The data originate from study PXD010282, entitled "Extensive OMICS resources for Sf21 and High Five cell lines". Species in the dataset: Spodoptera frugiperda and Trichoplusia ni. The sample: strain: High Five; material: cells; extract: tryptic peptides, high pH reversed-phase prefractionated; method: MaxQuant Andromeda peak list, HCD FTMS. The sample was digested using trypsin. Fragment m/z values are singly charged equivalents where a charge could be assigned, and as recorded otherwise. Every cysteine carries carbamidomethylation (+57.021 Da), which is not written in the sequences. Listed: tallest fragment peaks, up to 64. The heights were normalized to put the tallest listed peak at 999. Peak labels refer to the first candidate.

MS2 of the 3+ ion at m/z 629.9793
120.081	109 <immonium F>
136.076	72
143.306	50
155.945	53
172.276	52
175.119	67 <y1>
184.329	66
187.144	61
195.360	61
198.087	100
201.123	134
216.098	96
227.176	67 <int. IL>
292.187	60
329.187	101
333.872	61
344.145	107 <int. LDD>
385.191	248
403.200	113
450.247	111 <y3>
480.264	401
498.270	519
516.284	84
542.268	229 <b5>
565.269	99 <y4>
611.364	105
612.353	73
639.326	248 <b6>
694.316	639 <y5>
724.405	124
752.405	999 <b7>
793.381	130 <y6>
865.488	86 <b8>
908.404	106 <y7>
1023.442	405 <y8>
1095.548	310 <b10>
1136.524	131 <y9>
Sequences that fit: {"[Carbamyl]-GGLRDPILDDVEDFQR": "80%", "other": "20%"}
Observed mass: 1886.916 Da